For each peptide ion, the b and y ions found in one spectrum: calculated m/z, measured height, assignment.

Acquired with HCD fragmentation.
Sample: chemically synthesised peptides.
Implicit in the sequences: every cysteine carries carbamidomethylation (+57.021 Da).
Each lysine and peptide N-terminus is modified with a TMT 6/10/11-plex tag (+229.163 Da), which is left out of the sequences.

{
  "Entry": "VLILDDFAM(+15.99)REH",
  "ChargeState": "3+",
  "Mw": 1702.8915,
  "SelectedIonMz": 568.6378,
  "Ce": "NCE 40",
  "peak_list": [[1036.415, 2, "y8"], [921.388, 1, "y7"], [898.545, 22, "b6"], [806.361, 2, "y6"], [783.518, 13, "b5"], [668.491, 10, "b4"], [659.293, 9, "y5"], [588.256, 6, "y4"], [555.407, 92, "b3"], [442.323, 100, "b2"], [441.220, 8, "y3"], [403.684, 3, "y6 2+"], [330.150, 4, "y5 2+"], [294.632, 1, "y4 2+"], [285.119, 3, "y2"], [156.077, 28, "y1"]]
}

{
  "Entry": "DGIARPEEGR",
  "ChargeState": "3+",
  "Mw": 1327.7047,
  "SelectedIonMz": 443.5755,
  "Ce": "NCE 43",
  "peak_list": [[814.417, 1, "y7"], [587.278, 100, "y5"], [586.340, 24, "b4"], [577.804, 8, "b9 2+"], [549.293, 9, "b8 2+"], [515.303, 63, "b3"], [492.765, 77, "y9 2+"], [490.226, 25, "y4"], [484.772, 20, "b7 2+"], [464.254, 2, "y8 2+"], [420.250, 3, "b6 2+"], [407.712, 7, "y7 2+"], [402.219, 73, "b2"], [372.193, 2, "y6 2+"], [371.724, 18, "b5 2+"], [361.183, 42, "y3"], [345.197, 51, "b1"], [294.143, 19, "y5 2+"], [232.140, 82, "y2"], [175.119, 40, "y1"]]
}

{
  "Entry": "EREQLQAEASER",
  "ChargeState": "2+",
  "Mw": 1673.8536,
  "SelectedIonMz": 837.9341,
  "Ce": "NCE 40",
  "peak_list": [[1500.749, 21, "b11"], [1213.637, 25, "b8"], [1160.554, 19, "y10"], [1084.595, 9, "b7"], [1031.512, 20, "y9"], [1013.558, 10, "b6"], [903.453, 20, "y8"], [885.499, 7, "b5"], [790.369, 10, "y7"], [772.415, 6, "b4"], [686.357, 10, "b10 2+"], [662.310, 7, "y6"], [658.831, 16, "y11 2+"], [644.357, 15, "b3"], [642.841, 7, "b9 2+"], [607.322, 50, "b8 2+"], [542.801, 13, "b7 2+"], [515.314, 12, "b2"], [507.283, 26, "b6 2+"], [462.231, 47, "y4"], [359.213, 19, "b1"], [304.162, 9, "y2"], [175.119, 100, "y1"]]
}

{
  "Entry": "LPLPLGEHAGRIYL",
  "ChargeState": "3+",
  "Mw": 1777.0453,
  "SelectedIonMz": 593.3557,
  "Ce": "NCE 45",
  "peak_list": [[1225.669, 3, "y11"], [1128.616, 3, "y10"], [1015.532, 12, "y9"], [958.510, 2, "y8"], [949.592, 3, "b7"], [829.468, 11, "y7"], [820.549, 4, "b6"], [763.528, 3, "b5"], [692.409, 27, "y6"], [650.444, 1, "b4"], [621.372, 12, "y5"], [564.350, 1, "y4"], [553.391, 96, "b3"], [543.829, 1, "b8 2+"], [440.307, 25, "b2"], [415.238, 5, "y7 2+"], [343.254, 100, "b1"], [295.165, 4, "y2"], [132.102, 2, "y1"]]
}

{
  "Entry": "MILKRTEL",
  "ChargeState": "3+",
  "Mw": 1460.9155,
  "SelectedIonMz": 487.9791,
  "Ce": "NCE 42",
  "peak_list": [[1101.719, 2, "y7"], [988.635, 3, "y6"], [875.551, 3, "y5"], [587.379, 31, "b3"], [551.363, 16, "y7 2+"], [518.293, 9, "y4"], [494.821, 25, "y6 2+"], [474.295, 100, "b2"], [472.822, 86, "b4 2+"], [438.279, 10, "y5 2+"], [361.211, 90, "b1"], [132.102, 20, "y1"]]
}

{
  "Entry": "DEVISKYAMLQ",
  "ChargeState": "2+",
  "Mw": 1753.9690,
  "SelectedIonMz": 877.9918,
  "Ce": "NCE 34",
  "peak_list": [[1495.823, 1, "b9"], [1410.786, 3, "y10"], [1364.783, 3, "b8"], [1293.745, 2, "b7"], [1281.744, 3, "y9"], [1182.675, 5, "y8"], [1130.682, 2, "b6"], [1069.591, 10, "y7"], [982.559, 3, "y6"], [804.957, 37, "b10 2+"], [773.424, 8, "b5"], [748.415, 87, "b9 2+"], [686.392, 22, "b4"], [682.895, 100, "b8 2+"], [647.376, 49, "b7 2+"], [573.308, 35, "b3"], [565.845, 28, "b6 2+"], [474.240, 39, "b2"], [391.201, 2, "y3"], [345.197, 27, "b1"], [260.160, 7, "y2"], [147.076, 11, "y1"]]
}

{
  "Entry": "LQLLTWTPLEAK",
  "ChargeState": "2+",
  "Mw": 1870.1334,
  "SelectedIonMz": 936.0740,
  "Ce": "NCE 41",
  "peak_list": [[1287.751, 2, "y9"], [1174.667, 4, "y8"], [1085.656, 5, "b7"], [1073.619, 4, "y7"], [984.608, 4, "b6"], [887.540, 11, "y6"], [798.529, 25, "b5"], [786.492, 49, "y5"], [697.481, 35, "b4"], [689.440, 4, "y4"], [584.397, 56, "b3"], [576.355, 18, "y3"], [471.313, 100, "b2"], [447.313, 39, "y2"], [376.276, 31, "y1"], [343.254, 55, "b1"]]
}

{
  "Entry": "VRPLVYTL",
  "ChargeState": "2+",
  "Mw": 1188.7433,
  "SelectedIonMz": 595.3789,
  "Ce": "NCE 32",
  "peak_list": [[1058.656, 4, "b7"], [957.608, 29, "b6"], [794.545, 43, "b5"], [705.418, 4, "y6"], [695.477, 13, "b4"], [529.832, 89, "b7 2+"], [485.340, 9, "b2"], [479.308, 100, "b6 2+"], [397.776, 54, "b5 2+"], [396.213, 9, "y3"], [348.242, 23, "b4 2+"], [233.150, 58, "y2"], [132.102, 8, "y1"]]
}

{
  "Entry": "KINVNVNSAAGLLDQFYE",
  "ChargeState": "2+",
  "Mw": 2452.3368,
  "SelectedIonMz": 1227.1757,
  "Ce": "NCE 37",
  "peak_list": [[1639.990, 2, "b12"], [1526.906, 5, "b11"], [1469.884, 5, "b10"], [1398.847, 8, "b9"], [1327.810, 8, "b8"], [1240.778, 12, "b7"], [1126.735, 13, "b6"], [1027.666, 27, "b5"], [998.583, 2, "b15 2+"], [934.554, 12, "b14 2+"], [913.624, 14, "b4"], [877.040, 4, "b13 2+"], [820.498, 16, "b12 2+"], [814.555, 22, "b3"], [763.956, 100, "b11 2+"], [735.446, 56, "b10 2+"], [699.927, 56, "b9 2+"], [587.428, 30, "b1"], [458.192, 2, "y3"], [311.124, 11, "y2"], [148.060, 2, "y1"]]
}

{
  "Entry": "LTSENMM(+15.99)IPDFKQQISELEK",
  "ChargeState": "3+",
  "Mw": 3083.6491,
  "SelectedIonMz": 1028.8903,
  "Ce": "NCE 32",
  "peak_list": [[1203.678, 8, "y8"], [1165.579, 17, "b8"], [1075.620, 17, "y7"], [1052.495, 17, "b7"], [1017.088, 8, "y13 2+"], [960.546, 67, "y12 2+"], [947.561, 17, "y6"], [905.460, 17, "b6"], [854.506, 100, "y10 2+"], [834.477, 42, "y5"], [780.972, 8, "y9 2+"], [774.419, 25, "b5"], [747.445, 8, "y4"], [660.377, 17, "b4"], [618.402, 25, "y3"], [531.334, 8, "b3"], [505.318, 17, "y2"], [444.302, 25, "b2"], [376.276, 58, "y1"], [343.254, 50, "b1"]]
}

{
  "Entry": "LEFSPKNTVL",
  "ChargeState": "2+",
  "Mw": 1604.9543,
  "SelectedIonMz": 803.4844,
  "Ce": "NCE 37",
  "peak_list": [[1274.751, 3, "b7"], [1263.715, 17, "y9"], [1134.672, 16, "y8"], [987.604, 23, "y7"], [900.572, 54, "y6"], [737.937, 45, "b9 2+"], [706.397, 61, "b4"], [688.403, 85, "b8 2+"], [637.879, 51, "b7 2+"], [619.365, 43, "b3"], [580.858, 26, "b6 2+"], [472.297, 100, "b2"], [343.254, 81, "b1"], [231.170, 16, "y2"]]
}

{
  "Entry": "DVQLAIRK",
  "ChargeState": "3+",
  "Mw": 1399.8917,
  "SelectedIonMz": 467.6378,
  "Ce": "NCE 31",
  "peak_list": [[869.529, 6, "b6"], [829.582, 1, "y5"], [756.445, 44, "b5"], [716.498, 2, "y4"], [685.408, 46, "b4"], [572.324, 88, "b3"], [532.377, 2, "y2"], [528.858, 100, "y7 2+"], [513.319, 22, "b7 2+"], [479.324, 11, "y6 2+"], [444.266, 28, "b2"], [415.295, 7, "y5 2+"], [376.276, 54, "y1"], [358.753, 8, "y4 2+"], [345.197, 35, "b1"], [323.234, 6, "y3 2+"], [266.692, 4, "y2 2+"]]
}

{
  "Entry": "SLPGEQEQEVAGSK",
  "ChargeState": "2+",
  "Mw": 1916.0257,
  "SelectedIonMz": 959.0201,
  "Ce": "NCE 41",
  "peak_list": [[1487.754, 4, "y12"], [1397.711, 1, "b11"], [1326.674, 3, "b10"], [1227.605, 8, "b9"], [1204.637, 2, "y9"], [1098.563, 6, "b8"], [1076.578, 3, "y8"], [970.504, 7, "b7"], [947.536, 7, "y7"], [841.462, 6, "b6"], [819.477, 9, "y6"], [713.403, 14, "b5"], [690.435, 17, "y5"], [591.366, 33, "y4"], [584.361, 6, "b4"], [527.339, 1, "b3"], [520.329, 28, "y3"], [463.308, 14, "y2"], [430.286, 47, "b2"], [376.276, 20, "y1"], [317.202, 100, "b1"]]
}

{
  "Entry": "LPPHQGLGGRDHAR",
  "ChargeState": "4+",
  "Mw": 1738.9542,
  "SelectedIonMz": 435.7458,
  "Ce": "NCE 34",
  "peak_list": [[699.361, 2, "y13 2+"], [674.419, 7, "b4"], [650.835, 5, "y12 2+"], [602.308, 17, "y11 2+"], [537.360, 4, "b3"], [533.779, 52, "y10 2+"], [522.621, 1, "b13 3+"], [469.749, 48, "y9 2+"], [466.576, 6, "y13 3+"], [453.256, 2, "b11 3+"], [441.239, 6, "y8 2+"], [440.307, 17, "b2"], [434.225, 2, "y12 3+"], [430.253, 3, "b6 2+"], [401.875, 2, "y11 3+"], [401.742, 9, "b5 2+"], [384.697, 5, "y7 2+"], [383.215, 21, "y3"], [356.186, 1, "y6 2+"], [343.254, 100, "b1"], [337.713, 13, "b4 2+"], [246.156, 3, "y2"], [175.119, 16, "y1"]]
}